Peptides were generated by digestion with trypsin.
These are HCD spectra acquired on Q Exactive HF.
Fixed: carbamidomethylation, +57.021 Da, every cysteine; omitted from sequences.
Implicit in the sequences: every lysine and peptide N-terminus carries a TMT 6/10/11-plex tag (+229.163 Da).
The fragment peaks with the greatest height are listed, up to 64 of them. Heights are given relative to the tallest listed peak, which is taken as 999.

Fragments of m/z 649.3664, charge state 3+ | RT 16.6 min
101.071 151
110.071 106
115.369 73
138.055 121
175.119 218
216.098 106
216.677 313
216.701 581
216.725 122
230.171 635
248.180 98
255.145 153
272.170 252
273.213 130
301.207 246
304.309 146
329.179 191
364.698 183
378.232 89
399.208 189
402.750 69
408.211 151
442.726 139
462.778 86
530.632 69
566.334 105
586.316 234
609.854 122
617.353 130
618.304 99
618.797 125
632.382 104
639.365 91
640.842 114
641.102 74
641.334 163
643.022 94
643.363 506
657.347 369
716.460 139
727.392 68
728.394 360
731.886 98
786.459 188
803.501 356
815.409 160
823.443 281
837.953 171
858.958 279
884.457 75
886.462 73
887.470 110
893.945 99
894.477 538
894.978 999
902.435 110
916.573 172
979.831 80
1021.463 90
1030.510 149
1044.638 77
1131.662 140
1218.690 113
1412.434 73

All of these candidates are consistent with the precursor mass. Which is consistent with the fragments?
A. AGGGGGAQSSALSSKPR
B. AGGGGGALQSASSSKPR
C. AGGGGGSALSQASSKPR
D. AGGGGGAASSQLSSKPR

AGGGGGAASSQLSSKPR, option D.

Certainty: confident, 99%
Fragment matches: 175.119: y1, 272.170: y2, 716.460: y4, 803.501: y5, 916.573: y6, 1044.638: y7, 1131.662: y8, 566.334: y8(2+), 1218.690: y9, 609.854: y9(2+), 823.443: y16(2+), 301.207: b1, 586.316: b6, 657.347: b7, 728.394: b8, 815.409: b9, 902.435: b10, 1030.510: b11, 837.953: b15(2+), 255.145: y2-17, 786.459: y5-17, 884.457: b10-18, 273.213: a1, 643.363: p-18(3+), 216.098: SQ internal, 329.179: SQL internal, 101.071: immonium Q, 230.171: cleaved tag